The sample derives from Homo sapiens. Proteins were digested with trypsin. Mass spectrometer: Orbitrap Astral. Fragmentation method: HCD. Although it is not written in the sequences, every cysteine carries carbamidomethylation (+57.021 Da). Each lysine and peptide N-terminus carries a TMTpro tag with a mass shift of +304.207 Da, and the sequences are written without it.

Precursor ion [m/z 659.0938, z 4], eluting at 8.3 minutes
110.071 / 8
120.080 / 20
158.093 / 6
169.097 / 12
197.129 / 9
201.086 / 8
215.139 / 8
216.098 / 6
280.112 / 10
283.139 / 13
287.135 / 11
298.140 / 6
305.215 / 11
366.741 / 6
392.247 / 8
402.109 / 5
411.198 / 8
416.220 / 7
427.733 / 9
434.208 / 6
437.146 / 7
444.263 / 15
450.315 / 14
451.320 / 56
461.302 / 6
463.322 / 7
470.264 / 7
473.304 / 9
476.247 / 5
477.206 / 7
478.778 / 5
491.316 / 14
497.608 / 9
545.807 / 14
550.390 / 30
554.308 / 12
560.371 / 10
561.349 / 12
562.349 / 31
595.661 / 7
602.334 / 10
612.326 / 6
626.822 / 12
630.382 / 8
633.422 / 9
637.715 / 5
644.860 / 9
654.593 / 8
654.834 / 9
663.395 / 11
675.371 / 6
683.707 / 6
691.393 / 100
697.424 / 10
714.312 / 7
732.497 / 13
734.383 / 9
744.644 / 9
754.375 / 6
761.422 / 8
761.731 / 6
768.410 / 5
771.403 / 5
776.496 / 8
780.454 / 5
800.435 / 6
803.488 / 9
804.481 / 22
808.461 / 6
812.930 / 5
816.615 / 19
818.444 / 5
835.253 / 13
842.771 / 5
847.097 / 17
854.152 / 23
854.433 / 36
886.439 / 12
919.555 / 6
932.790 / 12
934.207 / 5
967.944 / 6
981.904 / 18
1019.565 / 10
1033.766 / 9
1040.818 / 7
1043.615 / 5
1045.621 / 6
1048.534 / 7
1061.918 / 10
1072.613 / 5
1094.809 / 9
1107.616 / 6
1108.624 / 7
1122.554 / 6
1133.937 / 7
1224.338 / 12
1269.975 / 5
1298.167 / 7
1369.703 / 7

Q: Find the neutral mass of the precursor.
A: From (m/z − 1.00728) × 4 we get 2632.346 Da.

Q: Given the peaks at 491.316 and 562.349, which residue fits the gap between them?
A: Subtraction gives 71.033, which matches the residue mass of alanine (A) (71.037).

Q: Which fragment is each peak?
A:
- 451.32: y1
- 550.39: y2
- 697.42: y3
- 470.26: y5^2
- 1107.62: y7
- 554.31: y7^2
- 392.25: b1
- 491.32: b2
- 562.35: b3
- 691.39: b4
- 804.48: b5
- 1019.57: b7
- 633.42: y3-CH4SO
- 808.46: y4-NH3
- 1043.62: y7-CH4SO
- 545.81: y7-NH3^2
- 473.30: b2-H2O
- 1072.61: b8-H2O
- 463.32: a2
- 663.40: a4
- 654.59: precursor-H2O^4
- 654.83: precursor-NH3^4
- 283.14: internal-PAN
- 287.14: internal-TNA
- 298.14: internal-EPA
- 411.20: internal-PANQ
- 437.15: internal-CFE
- 120.08: immonium F
- 305.22: cleaved tag
- 1108.62: y7 M+1

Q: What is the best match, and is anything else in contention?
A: SVAEITNACFEPANQM[+15.9949]VK, 0.99